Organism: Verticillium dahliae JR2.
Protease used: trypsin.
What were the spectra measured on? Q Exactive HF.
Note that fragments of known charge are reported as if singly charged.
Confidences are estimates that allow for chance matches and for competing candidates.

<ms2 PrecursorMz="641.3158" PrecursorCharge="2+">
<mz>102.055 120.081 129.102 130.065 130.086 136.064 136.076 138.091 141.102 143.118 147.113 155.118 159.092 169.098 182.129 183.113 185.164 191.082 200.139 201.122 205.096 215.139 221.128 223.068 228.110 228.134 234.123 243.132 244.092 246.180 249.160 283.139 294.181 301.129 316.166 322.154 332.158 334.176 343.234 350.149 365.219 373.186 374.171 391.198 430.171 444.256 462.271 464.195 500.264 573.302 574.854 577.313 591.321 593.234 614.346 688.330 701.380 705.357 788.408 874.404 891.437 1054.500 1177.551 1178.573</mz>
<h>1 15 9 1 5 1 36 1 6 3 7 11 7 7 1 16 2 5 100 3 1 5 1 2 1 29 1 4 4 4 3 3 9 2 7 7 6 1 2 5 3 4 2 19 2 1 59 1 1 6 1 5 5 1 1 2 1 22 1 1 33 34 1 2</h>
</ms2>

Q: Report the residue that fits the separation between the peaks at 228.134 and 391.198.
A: The residue matching the gap of 163.064 is tyrosine (Y), residue mass 163.063.

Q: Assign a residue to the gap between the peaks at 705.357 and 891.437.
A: Observed difference: 186.080. Matching residue: tryptophan (W). Residue mass: 186.079.

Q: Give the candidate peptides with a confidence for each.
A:
#1 NLYWNEPAFK: 99%

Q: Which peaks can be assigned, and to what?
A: E immonium 102.055, F immonium 120.081, y1-H2O 129.102, y1-NH3 130.086, Y immonium 136.076, internal PA-CO 141.102, y1 147.113, W immonium 159.092, internal PA 169.098, a2 200.139, b2 228.134, internal NE 244.092, y2 294.181, internal WN 301.129, internal PAF 316.166, internal YW-CO 322.154, internal YW 350.149, y3 365.219, b3-H2O 373.186, b3-NH3 374.171, b3 391.198, internal WNE 430.171, y4 462.271, internal YWN 464.195, y5-H2O 573.302, internal YWNE 593.234, y6-NH3 688.330, y6 705.357, y7-NH3 874.404, y7 891.437, y8 1054.500

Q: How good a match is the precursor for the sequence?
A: -1.5 ppm, based on a calculated m/z of 641.3168.

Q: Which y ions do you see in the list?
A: y1, y2, y3, y4, y6, y7 and y8.